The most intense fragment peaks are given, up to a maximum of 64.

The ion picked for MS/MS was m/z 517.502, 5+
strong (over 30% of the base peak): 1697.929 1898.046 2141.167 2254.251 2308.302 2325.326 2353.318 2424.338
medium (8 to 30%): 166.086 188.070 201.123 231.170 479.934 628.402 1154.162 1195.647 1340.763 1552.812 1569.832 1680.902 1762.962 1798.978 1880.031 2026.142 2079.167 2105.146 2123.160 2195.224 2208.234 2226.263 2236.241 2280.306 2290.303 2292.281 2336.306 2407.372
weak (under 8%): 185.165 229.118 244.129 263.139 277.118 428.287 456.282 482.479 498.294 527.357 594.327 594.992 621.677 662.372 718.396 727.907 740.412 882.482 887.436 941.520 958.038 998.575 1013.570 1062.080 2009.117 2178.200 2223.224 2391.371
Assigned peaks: 201.12 is internal TV, 229.12 is internal VE, 231.17 is y2, 244.13 is internal DK, 456.28 is internal VKDL, 662.37 is b11-NH3^2, 727.91 is b12^2, 998.58 is b8, 1013.57 is b17^2, 1062.08 is b18-H2O^2, 1195.65 is b10-NH3, 1340.76 is b11, 1552.81 is b13-NH3, 1569.83 is b13, 1680.90 is b14-NH3, 1697.93 is b14, 1798.98 is b15, 1880.03 is b16-H2O, 1898.05 is b16, 2009.12 is b17-NH3, 2026.14 is b17, 2123.16 is b18-H2O, 2141.17 is b18, 2226.26 is a19, 2236.24 is b19-H2O, 2254.25 is b19, 2325.33 is a20, 2336.31 is b20-NH3, 2353.32 is b20
Rank 1: KTLRDRVEVDKNDKTVKDLVVL
Reliability: confident
Mods: none
Calculated mass: 2582.4755 Da
Cleavages seen: 11 of 21
Peptide ends: one end was not made by the enzyme

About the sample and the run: Sample source (organism): Caenorhabditis elegans. Conditions of this sample: strain: syp-4::ha(ie29); gfp::cosa-1(meIs8); genotype: HA-tagged SYP-4, GFP-tagged COSA-1; material: meiotic nuclei from germline; time: young adult (48 hours after L1); medium: peptone-enriched nematode growth medium with E. coli OP50; treatment: bait: anti-HA antibody (SYP-4::HA); extract: anti-HA immunoprecipitation, in-gel digestion. The peptides come from proteins digested with chymotrypsin.